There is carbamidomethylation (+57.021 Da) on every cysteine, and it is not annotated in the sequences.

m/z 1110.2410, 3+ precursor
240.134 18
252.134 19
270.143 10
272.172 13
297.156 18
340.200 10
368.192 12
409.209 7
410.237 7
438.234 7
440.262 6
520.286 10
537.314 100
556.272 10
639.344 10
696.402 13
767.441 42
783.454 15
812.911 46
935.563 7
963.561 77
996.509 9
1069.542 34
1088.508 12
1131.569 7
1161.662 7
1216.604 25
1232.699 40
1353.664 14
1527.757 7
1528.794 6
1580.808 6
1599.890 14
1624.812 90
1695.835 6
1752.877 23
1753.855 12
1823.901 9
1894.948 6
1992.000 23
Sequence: unassigned
Precursor neutral mass: 3327.701 Da

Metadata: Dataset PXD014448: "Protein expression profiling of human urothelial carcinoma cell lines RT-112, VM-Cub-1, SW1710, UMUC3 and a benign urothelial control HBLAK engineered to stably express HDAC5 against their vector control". Sampled organism(s): Homo sapiens. Experimental condition: strain: SW1710; material: cultured cells; genotype: empty vector control; health: urothelial carcinoma; medium: DMEM GlutaMAX with 10% fetal calf serum. Proteolysis: trypsin. Mass spectrometer Q Exactive, fragmentation HCD.